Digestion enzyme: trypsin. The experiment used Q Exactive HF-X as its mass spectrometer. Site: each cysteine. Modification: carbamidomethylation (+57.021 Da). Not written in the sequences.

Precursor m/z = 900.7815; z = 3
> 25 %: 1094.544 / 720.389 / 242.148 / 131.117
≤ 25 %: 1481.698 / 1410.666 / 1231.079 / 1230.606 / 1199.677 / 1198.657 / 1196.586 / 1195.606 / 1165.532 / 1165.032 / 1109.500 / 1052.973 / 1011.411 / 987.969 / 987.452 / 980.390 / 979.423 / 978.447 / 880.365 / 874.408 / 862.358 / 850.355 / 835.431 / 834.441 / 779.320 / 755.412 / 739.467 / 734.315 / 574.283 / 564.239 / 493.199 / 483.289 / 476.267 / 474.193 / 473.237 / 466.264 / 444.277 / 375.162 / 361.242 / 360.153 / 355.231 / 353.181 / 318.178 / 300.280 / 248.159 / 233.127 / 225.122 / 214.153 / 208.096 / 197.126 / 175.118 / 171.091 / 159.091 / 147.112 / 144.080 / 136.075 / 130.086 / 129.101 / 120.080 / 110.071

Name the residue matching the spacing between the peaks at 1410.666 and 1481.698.
The spacing comes out at 71.032. That corresponds to alanine (A), residue mass 71.037.

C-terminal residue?
Lysine (K)

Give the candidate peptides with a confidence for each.
LQIQIMPEHEASQTPYNPFDLTK
Match confidence: high

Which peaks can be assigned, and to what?
147.112	y1+ +K
248.159	y2+ +T
361.242	y3+ +L
476.267	y4+ +D
720.389	y6+ +PF
834.441	y7+ +N
1094.544	y9+ +PY
1195.606	y10+ +T
1410.666	y12+ +SQ
1481.698	y13+ +A
874.408	y15++ +HE
987.452	y17++ +PE
1052.973	y18++ +M
242.148	b2+ +LQ
355.231	b3+ +I
483.289	b4+ +Q
129.101	y1-H2O+
130.086	y1-NH3+
978.447	y17-H2O++
1165.032	y20-NH3++
225.122	b2-NH3+
466.264	b4-NH3+
214.153	a2+
360.153	PFD internal
375.162	PYN internal
473.237	PFDL internal
474.193	NPFD internal
493.199	PEHE internal
564.239	PEHEA internal
574.283	PFDLT internal
110.071	immonium H
120.080	immonium F
136.075	immonium Y
1165.532	y20-NH3++ isotope